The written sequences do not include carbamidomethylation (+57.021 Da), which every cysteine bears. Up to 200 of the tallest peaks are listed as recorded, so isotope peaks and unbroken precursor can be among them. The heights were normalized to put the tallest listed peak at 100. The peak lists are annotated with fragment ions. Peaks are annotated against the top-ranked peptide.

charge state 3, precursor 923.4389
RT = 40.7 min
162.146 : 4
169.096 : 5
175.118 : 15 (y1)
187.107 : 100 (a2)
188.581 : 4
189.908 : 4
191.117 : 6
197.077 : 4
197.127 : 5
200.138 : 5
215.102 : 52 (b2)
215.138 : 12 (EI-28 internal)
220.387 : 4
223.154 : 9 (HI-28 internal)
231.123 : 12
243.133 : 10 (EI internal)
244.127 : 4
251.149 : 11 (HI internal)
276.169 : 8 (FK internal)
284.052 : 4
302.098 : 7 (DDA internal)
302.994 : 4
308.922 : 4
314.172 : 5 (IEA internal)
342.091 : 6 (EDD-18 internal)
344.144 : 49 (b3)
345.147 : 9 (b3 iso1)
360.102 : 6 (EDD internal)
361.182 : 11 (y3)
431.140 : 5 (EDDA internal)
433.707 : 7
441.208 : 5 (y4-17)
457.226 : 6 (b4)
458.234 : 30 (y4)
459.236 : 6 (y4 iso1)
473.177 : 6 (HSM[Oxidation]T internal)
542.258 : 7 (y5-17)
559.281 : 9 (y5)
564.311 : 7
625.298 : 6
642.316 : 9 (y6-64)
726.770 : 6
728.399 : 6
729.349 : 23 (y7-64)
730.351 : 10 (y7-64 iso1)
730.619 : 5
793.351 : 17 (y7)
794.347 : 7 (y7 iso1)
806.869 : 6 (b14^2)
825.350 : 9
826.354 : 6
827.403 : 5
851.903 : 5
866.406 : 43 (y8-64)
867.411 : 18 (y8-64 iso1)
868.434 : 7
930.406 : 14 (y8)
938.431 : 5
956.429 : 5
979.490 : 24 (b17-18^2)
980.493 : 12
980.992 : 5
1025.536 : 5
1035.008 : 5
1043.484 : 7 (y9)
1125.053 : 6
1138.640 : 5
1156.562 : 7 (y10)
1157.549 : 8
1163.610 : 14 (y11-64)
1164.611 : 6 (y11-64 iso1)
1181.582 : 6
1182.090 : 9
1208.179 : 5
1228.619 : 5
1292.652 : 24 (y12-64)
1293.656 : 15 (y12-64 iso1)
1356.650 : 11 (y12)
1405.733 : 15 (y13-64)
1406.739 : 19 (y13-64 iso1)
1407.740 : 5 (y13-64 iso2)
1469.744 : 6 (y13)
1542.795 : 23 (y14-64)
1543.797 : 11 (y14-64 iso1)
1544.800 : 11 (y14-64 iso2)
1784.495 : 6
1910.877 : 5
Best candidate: DVEIEDDAFKHIEAIIHSM[Oxidation]TPGER
How sure: very high
Alternative assignments: nothing close
PTMs: oxidation on M19; Formula: C119H186N32O42S; Cleavages seen: 13 of 23; Taxon: Flavobacterium johnsoniae; Residues whose order the peaks leave open: D1-V2, E5-H11, E13-A14, S18-M19, G22-E23

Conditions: The sample was obtained from Flavobacterium johnsoniae UW101. Experimental condition: strain: UW101; material: soluble fraction; extract: SDS-PAGE gel bands, trypsin digest. Proteolytic enzyme: trypsin. What were the spectra measured on? Orbitrap Fusion Lumos.